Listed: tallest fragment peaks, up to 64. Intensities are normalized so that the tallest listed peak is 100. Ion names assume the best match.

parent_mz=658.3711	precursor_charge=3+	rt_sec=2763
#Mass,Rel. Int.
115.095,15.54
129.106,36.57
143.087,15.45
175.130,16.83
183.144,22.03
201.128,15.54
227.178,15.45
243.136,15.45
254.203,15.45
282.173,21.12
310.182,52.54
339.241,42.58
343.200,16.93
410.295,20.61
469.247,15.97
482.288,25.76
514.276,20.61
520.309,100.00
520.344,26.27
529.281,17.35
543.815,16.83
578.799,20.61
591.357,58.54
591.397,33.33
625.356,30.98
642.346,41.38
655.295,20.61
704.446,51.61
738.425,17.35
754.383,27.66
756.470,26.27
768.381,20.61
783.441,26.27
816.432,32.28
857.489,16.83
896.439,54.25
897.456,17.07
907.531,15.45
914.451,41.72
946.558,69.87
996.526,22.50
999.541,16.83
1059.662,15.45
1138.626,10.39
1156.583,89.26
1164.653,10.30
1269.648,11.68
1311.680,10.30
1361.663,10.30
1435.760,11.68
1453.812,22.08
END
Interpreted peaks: 310.182 y2 +KY; 520.309 y4 +PI; 591.357 y5 +A; 704.446 y6 +L; 946.558 y8 +EI; 1059.662 y9 +L; 143.087 b2 +AA; 529.281 b5 +EEK; 642.346 b6 +L; 914.451 b9 +GSQ; 514.276 b10^2 +L; 1156.583 b11 +E; 578.799 b11^2; 1269.648 b12 +I; 1453.812 b14 +LA; 907.531 y16-NH3^2; 768.381 b8-H2O; 896.439 b9-H2O; 897.456 b9-NH3; 1435.760 b14-H2O; 227.178 IL internal; 243.136 LE internal; 339.241 PIK internal
Rank 1: AAEEKLGSQLEILAPIKY
Chance of being right: 99%
PTMs: none
Error: +1.7 ppm
Matched intensity: 59%
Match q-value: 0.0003

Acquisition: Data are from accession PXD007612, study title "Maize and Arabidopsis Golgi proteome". The study's record names Arabidopsis thaliana and Zea mays. Digestion enzyme: trypsin. The instrument used was TripleTOF 5600.